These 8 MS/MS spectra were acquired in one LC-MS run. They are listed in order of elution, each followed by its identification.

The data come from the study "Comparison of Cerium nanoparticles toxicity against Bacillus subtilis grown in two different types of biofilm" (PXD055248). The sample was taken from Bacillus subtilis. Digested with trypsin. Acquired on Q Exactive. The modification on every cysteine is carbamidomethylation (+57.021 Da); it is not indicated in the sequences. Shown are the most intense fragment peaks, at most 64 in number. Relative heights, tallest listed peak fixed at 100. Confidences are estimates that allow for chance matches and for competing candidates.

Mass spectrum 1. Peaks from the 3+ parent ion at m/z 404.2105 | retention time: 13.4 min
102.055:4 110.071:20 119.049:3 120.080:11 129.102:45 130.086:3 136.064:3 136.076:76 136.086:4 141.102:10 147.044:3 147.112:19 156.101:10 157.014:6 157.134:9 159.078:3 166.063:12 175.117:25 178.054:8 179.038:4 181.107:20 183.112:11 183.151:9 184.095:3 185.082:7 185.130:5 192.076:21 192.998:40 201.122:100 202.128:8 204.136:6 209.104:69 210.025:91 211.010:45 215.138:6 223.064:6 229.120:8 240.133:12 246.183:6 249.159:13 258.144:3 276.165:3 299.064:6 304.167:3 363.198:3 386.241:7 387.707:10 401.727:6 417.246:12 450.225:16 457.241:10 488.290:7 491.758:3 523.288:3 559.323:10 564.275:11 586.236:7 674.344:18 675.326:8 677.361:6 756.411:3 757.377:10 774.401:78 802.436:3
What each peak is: 110.071: immonium H; 175.117: y1; 201.122: a2; 202.128: a2 iso1; 229.120: b2; 276.165: y2; 363.198: y3; 387.707: y7 2+; 450.225: y4; 491.758: y9 2+; 564.275: y5; 677.361: y6; 756.411: y7-H2O; 757.377: y7-NH3; 774.401: y7
Suggested sequence: DIAHPINSSTR
Certainty: very high, 99%
Mods: none
Looks chimeric with: YIEKDAALER [z=3] - 417.246: y3; 559.323: y5; 674.344: y6; 802.436: y7

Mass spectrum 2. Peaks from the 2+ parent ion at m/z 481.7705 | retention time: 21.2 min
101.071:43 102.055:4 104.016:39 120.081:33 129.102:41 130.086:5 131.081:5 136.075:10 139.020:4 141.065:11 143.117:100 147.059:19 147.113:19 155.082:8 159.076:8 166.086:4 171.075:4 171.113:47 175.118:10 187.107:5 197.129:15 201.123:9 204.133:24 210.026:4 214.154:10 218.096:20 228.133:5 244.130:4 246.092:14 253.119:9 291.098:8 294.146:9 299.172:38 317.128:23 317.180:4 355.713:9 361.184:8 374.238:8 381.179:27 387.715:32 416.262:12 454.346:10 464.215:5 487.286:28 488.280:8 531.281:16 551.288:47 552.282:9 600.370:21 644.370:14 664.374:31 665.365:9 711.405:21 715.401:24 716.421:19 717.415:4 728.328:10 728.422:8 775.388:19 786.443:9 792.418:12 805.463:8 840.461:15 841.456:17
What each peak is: 101.071: immonium Q; 129.102: y1-H2O; 130.086: y1-NH3; 143.117: a2; 147.113: y1; 171.113: b2; 294.146: y2; 299.172: b3; 317.180: y3-CH4SO; 381.179: y3; 387.715: y7-H2O 2+; 487.286: y5-CH4SO; 551.288: y5; 600.370: y6-CH4SO; 664.374: y6; 775.388: y7-NH3; 792.418: y7
Suggested sequence: AVQIGLSM[Oxidation]K
Certainty: very high, 99%
Mods: oxidation on M8
Taxon: Bacillus subtilis

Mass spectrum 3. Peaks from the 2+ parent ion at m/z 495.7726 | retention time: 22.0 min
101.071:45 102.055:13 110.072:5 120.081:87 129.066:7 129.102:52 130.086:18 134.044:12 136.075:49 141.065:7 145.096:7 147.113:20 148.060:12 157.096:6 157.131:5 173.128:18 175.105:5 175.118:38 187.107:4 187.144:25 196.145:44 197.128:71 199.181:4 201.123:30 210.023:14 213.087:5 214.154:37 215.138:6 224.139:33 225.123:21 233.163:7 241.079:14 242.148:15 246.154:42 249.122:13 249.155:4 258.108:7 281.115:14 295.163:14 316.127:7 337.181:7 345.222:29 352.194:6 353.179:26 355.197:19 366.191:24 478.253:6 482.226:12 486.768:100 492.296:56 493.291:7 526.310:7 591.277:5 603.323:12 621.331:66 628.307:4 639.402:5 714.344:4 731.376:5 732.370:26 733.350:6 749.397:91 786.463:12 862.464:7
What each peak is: 101.071: a1; 102.055: immonium E; 120.081: immonium F; 175.118: y1; 214.154: a2; 224.139: b2-H2O; 225.123: b2-NH3; 242.148: b2; 246.154: y2; 258.108: int. QE; 345.222: y3; 352.194: b3-H2O; 353.179: b3-NH3; 366.191: y6-H2O 2+; 482.226: b4-NH3; 486.768: prec-H2O 2+; 492.296: y4; 603.323: y5-H2O; 621.331: y5; 628.307: b5-H2O; 731.376: y6-H2O; 732.370: y6-NH3; 749.397: y6; 862.464: y7
Suggested sequence: QLQEFVAR
Certainty: very high, 99%
Mods: none
Taxon: Bacillus subtilis

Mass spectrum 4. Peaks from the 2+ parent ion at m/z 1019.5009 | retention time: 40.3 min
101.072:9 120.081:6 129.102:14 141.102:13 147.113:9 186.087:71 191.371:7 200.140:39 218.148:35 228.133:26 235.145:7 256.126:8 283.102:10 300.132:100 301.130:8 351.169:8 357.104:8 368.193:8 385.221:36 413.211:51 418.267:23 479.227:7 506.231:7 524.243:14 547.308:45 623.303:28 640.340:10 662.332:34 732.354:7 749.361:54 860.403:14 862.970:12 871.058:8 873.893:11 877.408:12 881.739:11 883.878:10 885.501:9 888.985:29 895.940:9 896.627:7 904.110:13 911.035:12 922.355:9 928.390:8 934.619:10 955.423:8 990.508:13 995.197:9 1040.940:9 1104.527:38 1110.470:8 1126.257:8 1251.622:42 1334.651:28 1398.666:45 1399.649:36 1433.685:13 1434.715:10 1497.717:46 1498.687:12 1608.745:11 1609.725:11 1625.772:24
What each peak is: 101.072: immonium Q; 120.081: immonium F; 129.102: y1-H2O; 147.113: y1; 186.087: b2; 200.140: y2-H2O; 218.148: y2; 228.133: int. NI; 283.102: b3-NH3; 300.132: b3; 385.221: a4; 413.211: b4; 418.267: y4; 524.243: b5-NH3; 547.308: y5; 623.303: b6-NH3; 640.340: b6; 662.332: y6; 732.354: y7-NH3; 749.361: y7; 860.403: y8-NH3; 990.508: y9; 1251.622: y11; 1334.651: y12-CH4SO; 1398.666: y12; 1497.717: y13; 1608.745: y14-NH3; 1625.772: y14
Suggested sequence: GQNIQVM[Oxidation]FNLQSDESIAK
Certainty: very high, 99%
Mods: oxidation on M7
Taxon: Bacillus subtilis

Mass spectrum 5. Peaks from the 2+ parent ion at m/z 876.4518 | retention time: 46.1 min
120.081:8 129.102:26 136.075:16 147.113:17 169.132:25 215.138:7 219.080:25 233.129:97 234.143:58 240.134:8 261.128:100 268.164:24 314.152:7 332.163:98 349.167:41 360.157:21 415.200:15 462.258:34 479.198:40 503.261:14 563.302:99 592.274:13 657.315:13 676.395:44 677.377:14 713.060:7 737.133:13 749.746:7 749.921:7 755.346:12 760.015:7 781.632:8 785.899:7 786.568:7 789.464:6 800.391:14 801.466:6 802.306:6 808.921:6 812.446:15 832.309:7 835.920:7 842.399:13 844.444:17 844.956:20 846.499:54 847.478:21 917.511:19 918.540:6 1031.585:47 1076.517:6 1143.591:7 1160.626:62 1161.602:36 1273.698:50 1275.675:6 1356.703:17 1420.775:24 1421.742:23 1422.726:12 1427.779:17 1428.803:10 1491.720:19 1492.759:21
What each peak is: 129.102: y1-H2O; 147.113: y1; 215.138: int. IT; 219.080: int. AM[Oxidation]; 233.129: a2; 234.143: y2; 261.128: b2; 268.164: b3-CH4SO; 314.152: b3-H2O; 332.163: b3; 349.167: y3; 415.200: b4-CH4SO; 462.258: y4; 479.198: b4; 563.302: y5; 592.274: b5; 676.395: y6; 789.464: y7; 846.499: y8; 1031.585: y10; 1076.517: b10; 1143.591: y11-NH3; 1160.626: y11; 1273.698: y12; 1427.779: y14-CH4SO
Suggested sequence: M[Oxidation]LAM[Oxidation]LENAGLITLDSK
Certainty: very high, 99%
Mods: oxidation on M1 and oxidation on M4
Taxon: Bacillus subtilis

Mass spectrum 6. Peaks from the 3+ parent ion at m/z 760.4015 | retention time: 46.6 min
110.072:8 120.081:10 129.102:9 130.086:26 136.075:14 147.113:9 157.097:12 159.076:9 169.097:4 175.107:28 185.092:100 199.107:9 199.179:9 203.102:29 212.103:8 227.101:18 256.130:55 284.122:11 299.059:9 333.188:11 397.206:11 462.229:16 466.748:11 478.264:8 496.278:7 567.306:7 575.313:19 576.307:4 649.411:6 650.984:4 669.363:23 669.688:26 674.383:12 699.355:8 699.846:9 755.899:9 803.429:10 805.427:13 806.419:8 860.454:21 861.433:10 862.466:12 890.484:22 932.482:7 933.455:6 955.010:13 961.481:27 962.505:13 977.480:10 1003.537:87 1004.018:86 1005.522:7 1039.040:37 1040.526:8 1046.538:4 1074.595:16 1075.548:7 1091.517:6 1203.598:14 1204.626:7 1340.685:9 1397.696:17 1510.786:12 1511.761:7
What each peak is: 110.072: immonium H; 159.076: int. TG; 169.097: int. AP; 175.107: a2; 185.092: b2-H2O; 199.107: int. PE-CO; 203.102: b2; 227.101: int. PE; 256.130: b3-H2O; 284.122: int. PEG; 333.188: y3; 397.206: int. PEGL; 462.229: y4; 496.278: int. PEGLV; 575.313: y5; 674.383: y6; 699.355: y13 2+; 755.899: y14 2+; 803.429: y7; 805.427: y15 2+; 860.454: y8; 890.484: y17 2+; 955.010: y18 2+; 961.481: y9; 1003.537: y19 2+; 1039.040: y20 2+; 1074.595: y10; 1203.598: y11; 1340.685: y12; 1397.696: y13; 1510.786: y14
Suggested sequence: TTAPEGLVLGHEITGEVIETGR
Certainty: very high, 99%
Mods: none
Taxon: Bacillus subtilis

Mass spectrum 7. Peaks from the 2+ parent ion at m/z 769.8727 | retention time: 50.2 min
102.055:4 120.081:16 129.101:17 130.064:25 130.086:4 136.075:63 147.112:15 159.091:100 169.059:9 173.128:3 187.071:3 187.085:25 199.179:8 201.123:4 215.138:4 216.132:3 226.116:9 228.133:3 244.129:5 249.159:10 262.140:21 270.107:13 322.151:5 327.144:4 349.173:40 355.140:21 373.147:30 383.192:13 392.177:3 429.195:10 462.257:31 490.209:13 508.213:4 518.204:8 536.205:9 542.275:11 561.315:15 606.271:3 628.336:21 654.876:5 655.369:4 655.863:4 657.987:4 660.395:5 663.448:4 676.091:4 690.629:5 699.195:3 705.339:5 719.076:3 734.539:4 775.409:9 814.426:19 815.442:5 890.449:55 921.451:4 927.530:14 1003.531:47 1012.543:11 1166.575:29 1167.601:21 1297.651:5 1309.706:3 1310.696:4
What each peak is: 102.055: a1; 129.101: y1-H2O; 130.086: y1-NH3; 136.075: immonium Y; 147.112: y1; 159.091: immonium W; 169.059: b2-H2O; 173.128: int. LS-CO; 187.071: b2; 201.123: int. LS; 244.129: y2-H2O; 262.140: y2; 349.173: y3; 355.140: b3-H2O; 373.147: b3; 392.177: int. YID; 429.195: int. DDVV; 462.257: y4; 518.204: b4-H2O; 536.205: b4; 561.315: y5; 660.395: y6; 705.339: y12 2+; 775.409: y7; 890.449: y8; 1003.531: y9; 1166.575: y10
Suggested sequence: EGWYIDDVVLSDK
Certainty: very high, 99%
Mods: none
Taxon: Bacillus subtilis

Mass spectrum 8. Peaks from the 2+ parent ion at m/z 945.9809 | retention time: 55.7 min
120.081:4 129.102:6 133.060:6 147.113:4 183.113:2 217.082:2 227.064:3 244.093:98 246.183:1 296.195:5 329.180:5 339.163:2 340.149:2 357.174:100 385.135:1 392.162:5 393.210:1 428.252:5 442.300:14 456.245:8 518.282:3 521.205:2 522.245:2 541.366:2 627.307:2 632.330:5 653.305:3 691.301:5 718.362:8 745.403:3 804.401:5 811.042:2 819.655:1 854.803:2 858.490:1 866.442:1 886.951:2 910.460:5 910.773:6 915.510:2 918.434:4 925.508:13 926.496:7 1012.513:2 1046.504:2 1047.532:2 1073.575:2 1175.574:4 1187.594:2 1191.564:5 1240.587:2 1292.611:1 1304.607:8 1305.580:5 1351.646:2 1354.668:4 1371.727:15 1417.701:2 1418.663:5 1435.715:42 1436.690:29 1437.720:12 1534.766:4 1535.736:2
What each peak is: 120.081: immonium F; 227.064: b2-NH3; 244.093: b2; 329.180: a3; 339.163: b3-H2O; 340.149: b3-NH3; 357.174: b3; 392.162: int. PFM[Oxidation]; 428.252: a4; 456.245: b4; 518.282: y4; 521.205: int. PFM[Oxidation]E; 632.330: y5; 718.362: y12 2+; 745.403: y6; 858.490: y7; 915.510: y8; 1417.701: y12-H2O; 1418.663: y12-NH3; 1435.715: y12; 1534.766: y13
Suggested sequence: DQLVPFM[Oxidation]EGLLNKEEI
Certainty: very high, 99%
Mods: oxidation on M7